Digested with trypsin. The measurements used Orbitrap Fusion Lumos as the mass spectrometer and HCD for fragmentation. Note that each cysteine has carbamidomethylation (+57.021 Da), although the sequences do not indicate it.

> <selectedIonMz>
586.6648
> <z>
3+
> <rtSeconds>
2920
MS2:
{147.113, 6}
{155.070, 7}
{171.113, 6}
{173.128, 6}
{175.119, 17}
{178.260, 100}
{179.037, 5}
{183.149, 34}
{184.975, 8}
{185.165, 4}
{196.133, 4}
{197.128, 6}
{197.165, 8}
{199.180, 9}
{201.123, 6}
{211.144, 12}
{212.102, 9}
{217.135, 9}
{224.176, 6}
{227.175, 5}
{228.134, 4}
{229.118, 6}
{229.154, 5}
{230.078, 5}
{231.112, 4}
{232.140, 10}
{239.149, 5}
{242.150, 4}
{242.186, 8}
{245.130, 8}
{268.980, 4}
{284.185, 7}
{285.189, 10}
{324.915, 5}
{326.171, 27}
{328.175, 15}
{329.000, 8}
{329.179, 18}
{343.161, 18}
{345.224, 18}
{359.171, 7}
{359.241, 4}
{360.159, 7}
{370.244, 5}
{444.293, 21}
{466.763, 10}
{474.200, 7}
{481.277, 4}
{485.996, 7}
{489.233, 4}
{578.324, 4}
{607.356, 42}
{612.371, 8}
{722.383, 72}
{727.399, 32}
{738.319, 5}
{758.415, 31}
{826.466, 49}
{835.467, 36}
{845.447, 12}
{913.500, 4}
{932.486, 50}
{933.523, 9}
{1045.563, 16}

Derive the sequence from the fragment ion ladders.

The precursor is at m/z 586.6648, its charge is 3+, and its neutral mass is 1756.973 Da.

y ladder as read from the C-terminus, with water plus a proton (19.018) as the base:
y1 175.119: +156.101 = R
y2 232.140: +57.021 = G
y3 345.224: +113.084 = L/I
y4 444.293: +99.069 = V
y5 607.356: +163.063 = Y
y6 722.383: +115.027 = D
y7 835.467: +113.084 = L/I
Last y ion to MH+: 922.51 = unidentified residues

Beginning at a proton (1.007), read the b ions from the N-terminus:
b? 242.150: +241.143 = perhaps L/I + Q (order unknown)
b? 370.244: +128.094 = K
b? 612.371: +242.127 = perhaps E + L/I, or K + N (order unknown)
b? 727.399: +115.028 = D
b? 826.466: +99.067 = V

Across the two ladders, b 826.466 to the complement of y 835.467: 97.05 = P

What the steps support is [gap 241.143]K[gap 242.127]DVPLDYVLGR; they leave the rest open. L = Leu or Ile.

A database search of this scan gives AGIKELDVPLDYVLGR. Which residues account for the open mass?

- AGI: calculated 241.143, observed 241.143
- EL: calculated 242.127, observed 242.127
The peptide's calculated mass is 1756.972 Da.

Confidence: 0.99
Interpreted peaks:
  175.12 y1 +R
  232.14 y2 +G
  345.22 y3 +L
  444.29 y4 +V
  607.36 y5 +Y
  722.38 y6 +D
  835.47 y7 +L
  466.76 y8 2+ +P
  242.15 b3 +AGI
  370.24 b4 +K
  612.37 b6 +EL
  727.40 b7 +D
  826.47 b8 +V
  481.28 b5-H2O
  326.17 internal PLD
  489.23 internal PLDY